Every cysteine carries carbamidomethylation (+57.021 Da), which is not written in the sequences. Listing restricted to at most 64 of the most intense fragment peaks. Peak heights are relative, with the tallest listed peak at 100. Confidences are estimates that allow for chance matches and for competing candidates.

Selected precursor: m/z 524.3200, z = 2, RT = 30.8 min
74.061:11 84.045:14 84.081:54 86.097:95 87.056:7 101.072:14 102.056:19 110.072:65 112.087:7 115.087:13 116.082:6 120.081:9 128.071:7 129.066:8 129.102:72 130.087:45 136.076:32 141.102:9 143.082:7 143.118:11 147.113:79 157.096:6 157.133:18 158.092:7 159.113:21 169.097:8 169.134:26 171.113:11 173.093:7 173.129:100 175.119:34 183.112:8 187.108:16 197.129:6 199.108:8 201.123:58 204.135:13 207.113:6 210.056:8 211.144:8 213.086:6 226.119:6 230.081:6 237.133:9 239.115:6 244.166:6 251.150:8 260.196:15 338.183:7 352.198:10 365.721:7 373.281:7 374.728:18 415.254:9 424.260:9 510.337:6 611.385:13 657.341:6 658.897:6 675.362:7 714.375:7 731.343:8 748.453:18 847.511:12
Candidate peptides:
  TVVHTHLLK [near certain, 99%]
Calculated mass: 1046.6237 Da; Error: +1.7 ppm; Explained intensity: 65%; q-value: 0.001; Observed mass: 1046.625 Da; Order not shown by the fragments: T1-V2
Identified fragments: 74.061 = a1, 84.081 = imm K-NH3, 86.097 = imm L/I, 110.072 = imm H, 129.102 = y1-H2O, 130.087 = y1-NH3, 147.113 = y1, 173.129 = a2, 183.112 = b2-H2O, 201.123 = b2, 237.133 = VH internal, 239.115 = HT internal, 251.150 = HL internal, 260.196 = y2, 338.183 = b6++, 352.198 = THL internal, 365.721 = y6-H2O++, 373.281 = y3, 374.728 = y6++, 415.254 = y7-H2O++, 424.260 = y7++, 510.337 = y4, 611.385 = y5, 657.341 = b6-H2O, 675.362 = b6, 748.453 = y6, 847.511 = y7

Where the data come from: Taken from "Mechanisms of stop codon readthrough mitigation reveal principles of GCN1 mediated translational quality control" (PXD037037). Organisms in this study: Caenorhabditis elegans and Homo sapiens. The digest was prepared with trypsin. Measured on Q Exactive HF (HCD).